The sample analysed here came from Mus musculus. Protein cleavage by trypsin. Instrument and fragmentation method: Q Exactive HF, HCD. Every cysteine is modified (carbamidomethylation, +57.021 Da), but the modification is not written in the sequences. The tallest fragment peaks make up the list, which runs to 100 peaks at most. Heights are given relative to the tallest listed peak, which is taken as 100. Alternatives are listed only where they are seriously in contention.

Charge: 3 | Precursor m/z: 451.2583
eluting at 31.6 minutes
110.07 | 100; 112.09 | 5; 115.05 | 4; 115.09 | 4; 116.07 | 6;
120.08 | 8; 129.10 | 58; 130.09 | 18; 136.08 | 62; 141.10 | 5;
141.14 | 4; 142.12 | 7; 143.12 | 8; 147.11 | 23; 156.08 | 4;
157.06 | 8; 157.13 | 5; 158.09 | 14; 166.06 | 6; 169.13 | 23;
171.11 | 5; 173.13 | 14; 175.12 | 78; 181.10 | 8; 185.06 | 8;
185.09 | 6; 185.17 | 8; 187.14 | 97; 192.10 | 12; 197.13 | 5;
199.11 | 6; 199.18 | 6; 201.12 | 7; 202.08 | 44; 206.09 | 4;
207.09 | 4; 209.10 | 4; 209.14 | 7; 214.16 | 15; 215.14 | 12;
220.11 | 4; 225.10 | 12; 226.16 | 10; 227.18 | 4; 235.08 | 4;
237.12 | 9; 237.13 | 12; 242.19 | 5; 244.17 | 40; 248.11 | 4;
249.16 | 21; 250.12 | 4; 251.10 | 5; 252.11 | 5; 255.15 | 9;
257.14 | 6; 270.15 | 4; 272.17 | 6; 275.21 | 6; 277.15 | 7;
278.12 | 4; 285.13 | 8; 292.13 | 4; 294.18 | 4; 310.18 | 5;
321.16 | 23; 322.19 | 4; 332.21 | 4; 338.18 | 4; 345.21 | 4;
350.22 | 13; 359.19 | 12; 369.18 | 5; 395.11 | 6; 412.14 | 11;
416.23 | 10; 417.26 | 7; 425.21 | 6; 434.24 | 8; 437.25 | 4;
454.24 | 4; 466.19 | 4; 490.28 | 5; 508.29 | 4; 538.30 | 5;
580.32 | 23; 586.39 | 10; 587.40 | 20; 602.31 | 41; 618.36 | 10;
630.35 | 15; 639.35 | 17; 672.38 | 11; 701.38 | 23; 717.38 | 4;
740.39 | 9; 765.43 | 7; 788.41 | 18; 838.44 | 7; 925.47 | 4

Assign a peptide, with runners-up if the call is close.
TLLVHSAPSTTPK, almost certain

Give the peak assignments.
immonium H = 110.07, y1-H2O = 129.10, y1-NH3 = 130.09, y1 = 147.11, a2 = 187.14, b2-H2O = 197.13, b2 = 215.14, y2-H2O = 226.16, y2 = 244.17, y3 = 345.21, internal LVH = 350.22, internal LVHS = 437.25, y9-H2O++ = 454.24, y6 = 630.35, y7 = 701.38, y8 = 788.41, y9 = 925.47

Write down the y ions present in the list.
y1, y2, y3, y6, y7, y8 and y9.

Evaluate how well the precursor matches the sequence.
We calculate m/z 451.2575, so the error is +1.7 ppm.

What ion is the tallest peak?
The ion immonium H accounts for m/z 110.07: the immonium ion of histidine.